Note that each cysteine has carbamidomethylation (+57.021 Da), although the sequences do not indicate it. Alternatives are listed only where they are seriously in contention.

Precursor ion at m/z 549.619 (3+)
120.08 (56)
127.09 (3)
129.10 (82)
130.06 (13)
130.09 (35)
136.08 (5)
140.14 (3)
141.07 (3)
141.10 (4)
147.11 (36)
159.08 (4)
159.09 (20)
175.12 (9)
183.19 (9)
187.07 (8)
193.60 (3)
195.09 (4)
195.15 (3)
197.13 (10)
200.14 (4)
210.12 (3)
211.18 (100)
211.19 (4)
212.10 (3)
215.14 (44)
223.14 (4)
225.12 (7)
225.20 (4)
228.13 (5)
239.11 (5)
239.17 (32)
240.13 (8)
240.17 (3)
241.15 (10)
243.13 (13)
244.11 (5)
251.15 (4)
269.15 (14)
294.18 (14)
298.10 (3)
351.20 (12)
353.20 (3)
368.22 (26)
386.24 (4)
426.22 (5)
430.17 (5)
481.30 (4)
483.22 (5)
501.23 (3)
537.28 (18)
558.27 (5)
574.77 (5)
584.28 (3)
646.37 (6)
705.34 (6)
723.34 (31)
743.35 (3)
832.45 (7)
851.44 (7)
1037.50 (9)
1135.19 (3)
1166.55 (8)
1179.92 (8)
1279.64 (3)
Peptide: [+26.0157]-VLELEGEKGEWGFK (probable, 90%)
Mods: an acetaldehyde adduct on the N-terminus | Theoretical neutral mass: 1645.8352 Da | Matched intensity: 75% | Bond coverage: 10 of 13 | From protein: COP9 signalosome complex subunit 2 (COPS2, P61201) | Residues: 57-70 | Taxon: Homo sapiens | Neutral mass: 1645.835 Da | Residues whose order the peaks leave open: V1-L2, G6-E7, G9-E10
Explained peaks:
147.11 → y1+ +K
294.18 → y2+ +F
351.20 → y3+ +G
537.28 → y4+ +W
723.34 → y6+ +GE
851.44 → y7+ +K
426.22 → y7++
1037.50 → y9+ +GE
1166.55 → y10+ +E
1279.64 → y11+ +L
239.17 → b2+ +[+26.0157]-VL
368.22 → b3+ +E
481.30 → b4+ +L
129.10 → y1-H2O+
130.09 → y1-NH3+
705.34 → y6-H2O+
574.77 → y10-H2O++
211.18 → a2+
159.08 → internal-EG-CO
187.07 → internal-EG
215.14 → internal-LE-CO
225.12 → internal-LE-H2O
243.13 → internal-LE
244.11 → internal-WG
430.17 → internal-GEWG
120.08 → imm. F
159.09 → imm. W

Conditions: The sample under study is from Homo sapiens. Sample details: strain: OCI-AML5; material: cells. The protein sample was treated with trypsin for digestion. The fragmentation method was HCD, and the measurements were made on Q Exactive HF.